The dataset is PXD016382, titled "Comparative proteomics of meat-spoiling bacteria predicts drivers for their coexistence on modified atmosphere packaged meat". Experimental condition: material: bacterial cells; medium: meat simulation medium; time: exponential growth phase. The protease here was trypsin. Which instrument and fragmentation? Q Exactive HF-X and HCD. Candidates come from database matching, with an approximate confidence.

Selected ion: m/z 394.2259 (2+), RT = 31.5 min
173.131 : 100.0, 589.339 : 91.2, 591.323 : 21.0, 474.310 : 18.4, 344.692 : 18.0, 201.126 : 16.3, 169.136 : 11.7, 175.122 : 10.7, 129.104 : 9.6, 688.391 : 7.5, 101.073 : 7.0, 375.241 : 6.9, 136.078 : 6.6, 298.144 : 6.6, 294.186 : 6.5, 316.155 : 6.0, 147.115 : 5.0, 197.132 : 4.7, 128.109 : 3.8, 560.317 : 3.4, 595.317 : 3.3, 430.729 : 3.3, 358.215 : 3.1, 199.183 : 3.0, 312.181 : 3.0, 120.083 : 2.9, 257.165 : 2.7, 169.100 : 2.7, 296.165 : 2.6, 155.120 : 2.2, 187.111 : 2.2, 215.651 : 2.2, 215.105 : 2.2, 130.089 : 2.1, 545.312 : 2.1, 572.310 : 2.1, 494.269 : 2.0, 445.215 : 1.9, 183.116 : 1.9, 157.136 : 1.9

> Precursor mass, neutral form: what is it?
786.437 Da, calculated as (m/z − 1.00728) × 2.

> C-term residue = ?
Lysine (K).

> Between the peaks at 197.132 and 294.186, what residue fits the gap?
Difference 97.054, in line with proline (P) (residue mass 97.053).

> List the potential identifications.
VPPAEFK
Certainty: 99%

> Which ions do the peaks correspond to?
591.323 = y5, 344.692 = y6^2, 169.136 = a2, 129.104 = y1-18, 294.186 = b3, 147.115 = y1, 197.132 = b2, 120.083 = F immonium, 296.165 = y5^2, 130.089 = y1-17, 494.269 = b5

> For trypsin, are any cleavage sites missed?
Count: 0.

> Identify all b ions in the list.
b2, b3 and b5.

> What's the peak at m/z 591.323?
m/z 591.323, ion y5, the last 5 residues (PAEFK), charge 1+.